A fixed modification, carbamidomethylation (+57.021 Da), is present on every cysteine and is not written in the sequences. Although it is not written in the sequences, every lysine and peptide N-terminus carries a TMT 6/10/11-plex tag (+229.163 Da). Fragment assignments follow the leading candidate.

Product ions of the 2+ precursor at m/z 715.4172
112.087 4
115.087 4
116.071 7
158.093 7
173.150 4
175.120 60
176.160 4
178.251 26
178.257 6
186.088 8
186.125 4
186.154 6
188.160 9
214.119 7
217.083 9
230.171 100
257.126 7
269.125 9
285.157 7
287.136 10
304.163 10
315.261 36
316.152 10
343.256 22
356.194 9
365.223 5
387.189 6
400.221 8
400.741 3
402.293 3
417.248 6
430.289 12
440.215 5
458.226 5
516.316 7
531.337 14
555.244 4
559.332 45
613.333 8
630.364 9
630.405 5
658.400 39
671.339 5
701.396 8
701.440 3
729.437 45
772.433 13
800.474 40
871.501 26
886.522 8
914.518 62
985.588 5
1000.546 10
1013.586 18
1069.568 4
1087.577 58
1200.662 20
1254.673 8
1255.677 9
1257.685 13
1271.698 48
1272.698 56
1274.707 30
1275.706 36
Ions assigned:
mz,ion
175.12,y1
304.16,y2
417.25,y3
516.32,y4
630.36,y5
701.40,y6
772.43,y7
871.50,y8
1000.55,y9
1087.58,y10
343.26,b1
430.29,b2
559.33,b3
658.40,b4
729.44,b5
800.47,b6
914.52,b7
1013.59,b8
158.09,y1-NH3
287.14,y2-NH3
400.22,y3-NH3
613.33,y5-NH3
1069.57,y10-H2O
315.26,a1
402.29,a2
531.34,a3
630.41,a4
701.44,a5
886.52,a7
985.59,a8
186.09,int(AN)
186.13,int(NV-CO)
214.12,int(NV)
217.08,int(SE)
257.13,int(AAN)
285.16,int(ANV)
316.15,int(SEV)
356.19,int(VAAN)
387.19,int(SEVA)
112.09,imm. R-NH3
230.17,whole tag
Proposed peptide: ISEVAANVIER
Certainty: 99%
Not ruled out: none in contention
PTMs: only the fixed ones
Chemical formula: C59[13C]4H109N16[15N]O20
Monoisotopic mass: 1428.8139 Da
Precursor error: +4.1 ppm
Matched intensity: 71%
Bonds covered: 10 of 10
Source protein: Asp23/Gls24 family envelope stress response protein (Dhaf_3838, B8FS66)
Protein's organism: Desulfitobacterium hafniense
Precursor neutral mass: 1428.820 Da

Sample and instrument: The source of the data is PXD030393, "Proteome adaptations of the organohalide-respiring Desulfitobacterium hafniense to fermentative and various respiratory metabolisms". The biological material was derived from Desulfitobacterium hafniense DCB-2. Digestion protease: trypsin. Spectra were acquired by HCD fragmentation; the instrument was Orbitrap Fusion Lumos.